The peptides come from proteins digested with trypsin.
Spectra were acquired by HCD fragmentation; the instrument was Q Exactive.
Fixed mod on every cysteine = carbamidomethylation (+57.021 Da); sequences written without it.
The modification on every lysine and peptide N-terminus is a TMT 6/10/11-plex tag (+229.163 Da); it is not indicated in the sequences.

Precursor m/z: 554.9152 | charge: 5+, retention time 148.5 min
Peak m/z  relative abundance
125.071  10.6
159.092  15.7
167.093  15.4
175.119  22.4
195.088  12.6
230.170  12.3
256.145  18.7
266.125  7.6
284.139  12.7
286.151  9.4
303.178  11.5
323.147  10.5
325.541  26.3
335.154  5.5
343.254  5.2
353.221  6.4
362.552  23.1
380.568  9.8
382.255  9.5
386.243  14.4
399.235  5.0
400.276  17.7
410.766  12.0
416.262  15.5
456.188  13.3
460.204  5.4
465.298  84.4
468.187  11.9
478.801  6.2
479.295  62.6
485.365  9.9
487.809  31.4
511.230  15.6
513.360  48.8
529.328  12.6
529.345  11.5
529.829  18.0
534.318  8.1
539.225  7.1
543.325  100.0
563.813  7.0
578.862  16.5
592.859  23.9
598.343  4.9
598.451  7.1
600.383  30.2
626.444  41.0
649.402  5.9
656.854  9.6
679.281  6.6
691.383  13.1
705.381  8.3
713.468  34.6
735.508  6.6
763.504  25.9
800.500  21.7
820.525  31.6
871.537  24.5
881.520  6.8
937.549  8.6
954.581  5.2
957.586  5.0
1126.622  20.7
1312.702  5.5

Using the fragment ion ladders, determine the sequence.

From precursor m/z 554.9152 and charge 5+, the neutral mass comes to 2769.540 Da.

y ions, from the C-terminus, starting at water plus a proton (19.018):
y1 175.119: +156.101 = R
y2 303.178: +128.059 = Q
y3 416.262: +113.084 = L/I
y4 529.345: +113.083 = L/I
y5 600.383: +71.038 = A
y6 713.468: +113.085 = L/I
y7 800.500: +87.032 = S
y8 871.537: +71.037 = A
Step from the final y ion to the whole peptide (MH+): 1899.01 = a stretch of undetermined residues

We read the b series from the N-terminus, starting from a proton (1.007):
b1 343.254: +342.247 = L/I with the terminal +229.16
b2 400.276: +57.022 = G
b3 513.360: +113.084 = L/I
b4 626.444: +113.084 = L/I
b5 763.504: +137.060 = H
b6 820.525: +57.021 = G
b7 957.586: +137.061 = H

The complement of y 871.537 lies 942.43 from b 957.586: a stretch of undetermined residues

What the steps support is LGLLHGH(942.43 Da)ASLALLQR; they leave the rest open. L is written for L/I.

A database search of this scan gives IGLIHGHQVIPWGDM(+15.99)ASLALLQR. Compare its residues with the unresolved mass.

QVIPWGDM(+15.99) weighs 942.427, for the gap of 942.43.
The whole peptide comes to 2769.532 Da, against 2769.540 measured.

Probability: 99%
What each peak is:
ion	m/z
y1	175.119
y2	303.178
y3	416.262
y4	529.345
y5	600.383
y6	713.468
y7	800.500
y8	871.537
b1	343.254
b2	400.276
b3	513.360
b4	626.444
b5	763.504
b5 2+	382.255
b6	820.525
b6 2+	410.766
b7	957.586
b7 2+	479.295
b8 2+	543.325
b8 3+	362.552
b9 2+	592.859
b10 2+	649.402
y2-NH3	286.151
y3-NH3	399.235
y11-CH4SO	1126.622
y12-CH4SO	1312.702
b8-H2O 2+	534.318
a3	485.365
a4	598.451
a5	735.508
HG-CO internal	167.093
HG internal	195.088
PW-CO internal	256.145
HQ internal	266.125
PW internal	284.139
GHQ internal	323.147
PWGD internal	456.188
HGHQ internal	460.204
imm(W)	159.092
cleaved tag	230.170